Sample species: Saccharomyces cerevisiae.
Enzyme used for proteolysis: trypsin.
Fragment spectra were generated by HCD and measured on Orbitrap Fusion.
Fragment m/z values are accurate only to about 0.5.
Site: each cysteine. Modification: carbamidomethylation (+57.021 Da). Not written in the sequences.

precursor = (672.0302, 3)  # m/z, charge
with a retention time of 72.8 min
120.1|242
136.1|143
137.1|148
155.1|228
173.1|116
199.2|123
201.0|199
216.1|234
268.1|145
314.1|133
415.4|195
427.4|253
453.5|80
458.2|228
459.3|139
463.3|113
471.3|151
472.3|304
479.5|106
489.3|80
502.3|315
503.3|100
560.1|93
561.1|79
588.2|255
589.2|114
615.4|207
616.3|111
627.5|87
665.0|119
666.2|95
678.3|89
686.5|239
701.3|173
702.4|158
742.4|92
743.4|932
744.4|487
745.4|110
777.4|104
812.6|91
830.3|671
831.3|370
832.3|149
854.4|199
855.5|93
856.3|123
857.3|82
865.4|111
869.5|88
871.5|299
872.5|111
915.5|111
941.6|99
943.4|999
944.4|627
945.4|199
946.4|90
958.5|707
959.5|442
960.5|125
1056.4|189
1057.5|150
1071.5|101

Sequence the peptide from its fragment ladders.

The precursor sits at m/z 672.0302 with charge 3+, so the neutral mass is 2013.069 Da.

y series read C-terminus first; origin at water plus a proton (19.018):
y(n) 155.1: +136.1 = an unresolved gap
y(n) 268.1: +113.0 = L/I
y(n) 415.4: +147.3 = F
y(n) 502.3: +86.9 = S
y(n) 615.4: +113.1 = L/I
y(n) 686.5: +71.1 = A
y(n) 743.4: +56.9 = G
y(n) 871.5: +128.1 = K/Q
y(n) 958.5: +87.0 = S
y(n) 1071.5: +113.0 = L/I
Going from the last y ion to the whole peptide (MH+): 942.6 = an unresolved gap

Starting from a proton (1.007), the b series reads from the N-terminus:
b(n) 588.2: +587.2 = an unresolved gap
b(n) 701.3: +113.1 = L/I
b(n) 830.3: +129.0 = E
b(n) 943.4: +113.1 = L/I
b(n) 1056.4: +113.0 = L/I

Result: [587.2 Da]LELLS(K/Q)GALSFL[136.1 Da], incomplete where a mass is shown. Any L could be I.

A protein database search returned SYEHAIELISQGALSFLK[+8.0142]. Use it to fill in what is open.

SYEHA weighs 587.234, for the gap of 587.2.
K[+8.0142] weighs 136.109, for the gap of 136.1.
Total: 2013.066 Da calculated, 2013.069 Da from the precursor.

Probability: 99%
Ions assigned: 155.1 [y1] | 268.1 [y2] | 415.4 [y3] | 502.3 [y4] | 615.4 [y5] | 686.5 [y6] | 743.4 [y7] | 871.5 [y8] | 958.5 [y9] | 1071.5 [y10] | 588.2 [b5] | 701.3 [b6] | 830.3 [b7] | 943.4 [b8] | 472.3 [b8++] | 1056.4 [b9] | 665.0 [b12++] | 137.1 [y1-H2O] | 854.4 [y8-NH3] | 489.3 [a4] | 120.1 [F immonium] | 136.1 [Y immonium] | 503.3 [y4 13C] | 589.2 [b5 13C] | 616.3 [y5 13C] | 744.4 [y7 13C] | 831.3 [b7 13C] | 855.5 [y8-NH3 13C] | 872.5 [y8 13C] | 944.4 [b8 13C] | 959.5 [y9 13C] | 1057.5 [b9 13C]